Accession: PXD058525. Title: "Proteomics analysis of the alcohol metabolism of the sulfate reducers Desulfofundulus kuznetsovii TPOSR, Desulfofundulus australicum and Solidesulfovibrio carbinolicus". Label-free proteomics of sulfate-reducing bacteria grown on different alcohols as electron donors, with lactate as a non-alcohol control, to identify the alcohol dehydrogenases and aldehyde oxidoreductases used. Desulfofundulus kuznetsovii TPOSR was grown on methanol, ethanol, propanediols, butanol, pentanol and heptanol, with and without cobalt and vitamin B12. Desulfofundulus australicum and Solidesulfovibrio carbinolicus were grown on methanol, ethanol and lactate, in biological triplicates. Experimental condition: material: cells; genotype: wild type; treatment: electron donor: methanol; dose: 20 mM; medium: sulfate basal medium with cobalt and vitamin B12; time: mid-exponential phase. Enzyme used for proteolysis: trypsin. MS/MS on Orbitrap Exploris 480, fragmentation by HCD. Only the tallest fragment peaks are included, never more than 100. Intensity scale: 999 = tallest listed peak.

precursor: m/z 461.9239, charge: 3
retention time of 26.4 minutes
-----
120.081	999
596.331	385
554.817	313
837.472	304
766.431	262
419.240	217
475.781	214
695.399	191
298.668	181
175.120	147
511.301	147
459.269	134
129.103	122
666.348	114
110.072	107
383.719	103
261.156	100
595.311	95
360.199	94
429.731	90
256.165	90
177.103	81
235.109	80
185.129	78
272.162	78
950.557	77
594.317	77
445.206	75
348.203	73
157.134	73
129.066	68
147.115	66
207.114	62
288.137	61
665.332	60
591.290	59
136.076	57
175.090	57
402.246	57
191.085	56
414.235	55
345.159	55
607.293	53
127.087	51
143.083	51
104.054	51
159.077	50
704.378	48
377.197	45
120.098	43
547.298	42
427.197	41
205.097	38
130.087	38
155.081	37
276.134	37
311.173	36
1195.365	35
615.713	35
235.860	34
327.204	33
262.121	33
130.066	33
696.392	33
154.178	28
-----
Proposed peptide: AGFSALAAVHVANR (almost certain)
Modifications: none
Intensity explained: 72%
From protein: Two-component system response regulator (C3Y92_03255, A0A4P6HGP7)
Observed mass: 1382.750 Da
Order taken from the database: A1-G2, A12-N13
Peak assignments: 175.120 y1, 360.199 y3, 459.269 y4, 596.331 y5, 298.668 y5(2+), 695.399 y6, 348.203 y6(2+), 766.431 y7, 383.719 y7(2+), 837.472 y8, 419.240 y8(2+), 950.557 y9, 475.781 y9(2+), 511.301 y10(2+), 554.817 y11(2+), 129.066 b2, 276.134 b3, 345.159 b4-H2O, 143.083 AA internal, 157.134 AL-CO internal, 159.077 SA internal, 177.103 GF-CO internal, 185.129 AL internal, 205.097 GF internal, 207.114 FS-CO internal, 235.109 FS internal, 256.165 ALA internal, 272.162 SAL internal, 327.204 ALAA internal, 110.072 Imm-H, 120.081 Imm-F